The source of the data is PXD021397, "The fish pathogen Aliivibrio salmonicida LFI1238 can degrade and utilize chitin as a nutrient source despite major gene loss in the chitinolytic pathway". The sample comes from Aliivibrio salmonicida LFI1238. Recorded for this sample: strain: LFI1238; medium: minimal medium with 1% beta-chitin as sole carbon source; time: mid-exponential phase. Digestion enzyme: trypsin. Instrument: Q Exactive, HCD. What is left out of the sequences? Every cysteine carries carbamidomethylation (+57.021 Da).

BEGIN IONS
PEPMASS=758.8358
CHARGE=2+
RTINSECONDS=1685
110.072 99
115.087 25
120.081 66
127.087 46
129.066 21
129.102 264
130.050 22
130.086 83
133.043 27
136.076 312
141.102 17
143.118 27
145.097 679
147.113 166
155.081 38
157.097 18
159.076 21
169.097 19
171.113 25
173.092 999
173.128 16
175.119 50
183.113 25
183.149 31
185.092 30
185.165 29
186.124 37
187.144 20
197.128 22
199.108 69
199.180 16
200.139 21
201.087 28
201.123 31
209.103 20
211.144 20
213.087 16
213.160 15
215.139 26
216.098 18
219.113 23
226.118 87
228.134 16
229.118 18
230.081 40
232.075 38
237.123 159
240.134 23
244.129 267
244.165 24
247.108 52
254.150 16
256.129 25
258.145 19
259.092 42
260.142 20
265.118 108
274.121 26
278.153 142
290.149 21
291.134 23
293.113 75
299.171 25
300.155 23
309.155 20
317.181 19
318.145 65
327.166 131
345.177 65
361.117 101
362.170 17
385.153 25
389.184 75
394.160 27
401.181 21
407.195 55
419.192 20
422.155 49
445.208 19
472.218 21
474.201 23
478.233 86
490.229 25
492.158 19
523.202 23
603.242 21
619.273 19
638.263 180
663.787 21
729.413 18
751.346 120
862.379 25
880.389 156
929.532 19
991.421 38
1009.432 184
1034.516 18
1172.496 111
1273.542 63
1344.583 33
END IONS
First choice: TAATYEEICAEMK
Assignment confidence: near certain
Monoisotopic mass: 1515.6585 Da
Share of listed intensity explained: 78%
Bond coverage: 11 of 12
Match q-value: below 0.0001
Taxon: Aliivibrio salmonicida
Measured neutral mass: 1515.657 Da
What each peak is:
ion	m/z
b2	173.092
a2	145.097
imm Y	136.076
b3	244.129
y1-H2O	129.102
y8	1009.432
y5	638.263
y1	147.113
int TY-CO	237.123
y7	880.389
y2	278.153
b4-H2O	327.166
y6	751.346
y9	1172.496
int TY	265.118
int CAE	361.117
b3-H2O	226.118
y4	478.233
y1-NH3	130.086
int YE	293.113
y3-H2O	389.184
b4	345.177
y10	1273.542
y3	407.195
int TY-H2O	247.108
int YEE	422.155
int EE	259.092
int CA	232.075
b2-H2O	155.081
y8-H2O	991.421
y11	1344.583
int AE	201.087
imm C(cam)	133.043
int TYE	394.160
int IC	274.121
y7-H2O	862.379
b5-H2O	490.229
int EICA	474.201
int TYEE	523.202
y11-H2O++	663.787
y2-H2O	260.142
a4	317.181
int CAEM	492.158
b6-H2O	619.273